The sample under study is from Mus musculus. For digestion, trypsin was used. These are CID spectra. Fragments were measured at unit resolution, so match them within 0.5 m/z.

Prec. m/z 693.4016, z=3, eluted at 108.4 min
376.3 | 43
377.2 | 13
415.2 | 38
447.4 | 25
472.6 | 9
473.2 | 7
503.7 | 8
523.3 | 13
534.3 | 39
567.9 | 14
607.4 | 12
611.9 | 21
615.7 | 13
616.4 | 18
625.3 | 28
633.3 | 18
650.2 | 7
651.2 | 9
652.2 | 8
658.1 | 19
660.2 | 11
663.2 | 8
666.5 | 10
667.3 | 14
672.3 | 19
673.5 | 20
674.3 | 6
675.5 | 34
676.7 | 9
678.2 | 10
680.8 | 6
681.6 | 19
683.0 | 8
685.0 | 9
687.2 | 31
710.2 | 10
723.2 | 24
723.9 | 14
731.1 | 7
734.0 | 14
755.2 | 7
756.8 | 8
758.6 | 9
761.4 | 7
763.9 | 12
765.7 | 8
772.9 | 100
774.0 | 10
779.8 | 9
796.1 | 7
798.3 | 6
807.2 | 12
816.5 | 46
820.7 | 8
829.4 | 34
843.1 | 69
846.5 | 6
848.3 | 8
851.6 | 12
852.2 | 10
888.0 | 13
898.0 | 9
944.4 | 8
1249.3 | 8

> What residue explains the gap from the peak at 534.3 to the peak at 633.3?
Subtraction gives 99.0, which matches the residue mass of valine (V) (99.1).

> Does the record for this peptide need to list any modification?
Yes: a TMT 6/10/11-plex tag on the N-terminus and a TMT 6/10/11-plex tag on K17.

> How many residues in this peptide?
Length: 17 residues.

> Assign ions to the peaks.
376.3 (y1+ +K(tmt)); 447.4 (y2+ +A); 534.3 (y3+ +S); 633.3 (y4+ +V); 829.4 (y6+ +PV); 415.2 (y6++); 944.4 (y7+ +D); 761.4 (b5+); 848.3 (b6+ +S); 503.7 (b8++ +GT); 567.9 (b10++ +GA); 625.3 (b11++ +D); 772.9 (b14++ +PVV); 816.5 (b15++ +S); 852.2 (b16++ +A); 523.3 (b9-H2O++); 763.9 (b14-H2O++); 843.1 (b16-H2O++); 377.2 (y1+ isotope)

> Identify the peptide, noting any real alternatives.
#1 (tmt)-LASIFSGTGADPVVSAK(tmt) (high, 99%)

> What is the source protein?
GDNF family receptor alpha-2 (Gfra2, O08842), residues 141 to 157.

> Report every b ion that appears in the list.
b5, b6, b8, b10, b11, b14, b15 and b16.

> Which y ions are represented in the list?
y1, y2, y3, y4, y6 and y7.